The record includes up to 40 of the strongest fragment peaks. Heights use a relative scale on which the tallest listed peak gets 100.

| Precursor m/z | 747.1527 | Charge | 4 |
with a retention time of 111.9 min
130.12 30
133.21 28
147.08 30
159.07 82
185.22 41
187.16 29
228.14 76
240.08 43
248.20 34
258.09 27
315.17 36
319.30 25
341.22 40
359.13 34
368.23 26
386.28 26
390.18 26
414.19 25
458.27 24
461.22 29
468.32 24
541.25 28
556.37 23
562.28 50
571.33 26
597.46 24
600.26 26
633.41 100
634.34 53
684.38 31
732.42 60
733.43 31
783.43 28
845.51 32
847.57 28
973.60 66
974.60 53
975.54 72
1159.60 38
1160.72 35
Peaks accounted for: 633.41 y7+ | 159.07 immonium W | 228.14 b2+ | 973.60 y11+ | 732.42 y8+ | 634.34 y7+ isotope | 562.28 y6+ | 341.22 b3+ | 1159.60 y12+ | 1160.72 y12+ isotope | 248.20 y2+ | 845.51 y9+ | 733.43 y8+ isotope | 130.12 y1-NH3+ | 147.08 y1+ | 461.22 y5+ | 783.43 b8+ | 390.18 y4+ | 319.30 y3+ | 468.32 b5-NH3+
Top hit: LNLGSIANTTELTEQQLWGALVATAAATK (confident, 99%)
Modifications: none; Precursor mass error: -0.1 ppm; Residues whose order the peaks leave open: L1-N2, G4-N8, T9-L17, G19-A20

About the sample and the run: Taxonomy: Mycolicibacterium smegmatis. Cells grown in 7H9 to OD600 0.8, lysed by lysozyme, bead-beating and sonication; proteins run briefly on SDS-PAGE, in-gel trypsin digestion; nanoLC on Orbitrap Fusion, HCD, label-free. Conditions of this sample: material: whole cells; medium: Middlebrook 7H9; time: mid-exponential phase (OD600 0.8); genotype: wild type. enzyme=trypsin. Instrument used: Orbitrap Fusion. Fragment tolerance: 0.5 m/z.